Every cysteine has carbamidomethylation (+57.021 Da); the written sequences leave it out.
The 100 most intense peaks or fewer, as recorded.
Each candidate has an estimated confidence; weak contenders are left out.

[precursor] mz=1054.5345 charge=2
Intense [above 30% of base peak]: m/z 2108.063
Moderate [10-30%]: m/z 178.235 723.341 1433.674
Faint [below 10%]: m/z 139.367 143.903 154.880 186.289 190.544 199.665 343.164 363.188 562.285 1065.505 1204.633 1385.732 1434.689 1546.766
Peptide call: RSSGYTAPASLLNDIAQTDK (good)
Modifications: none | Monoisotopic mass: 2107.0546 Da | Explained intensity: 69% | Cleavages seen: 4 of 19 | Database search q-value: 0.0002 | Precursor neutral mass: 2107.054 Da | Residues whose order the peaks leave open: R1-A7, P8-L12, N13-I15, A16-Q17, T18-K20
Annotated peaks:
343.164	int LND
363.188	y3
562.285	y5
723.341	b7
1204.633	b12
1385.732	y13
1546.766	b15
2108.063	prec

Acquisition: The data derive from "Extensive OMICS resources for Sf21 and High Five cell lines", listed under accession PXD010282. The study's record names Spodoptera frugiperda and Trichoplusia ni. Sample conditions: strain: High Five; material: cells; extract: tryptic peptides, high pH reversed-phase prefractionated; method: MaxQuant Andromeda peak list, HCD FTMS. Protease used: trypsin. Where isotope peaks gave a fragment's charge, it was converted to its singly charged m/z.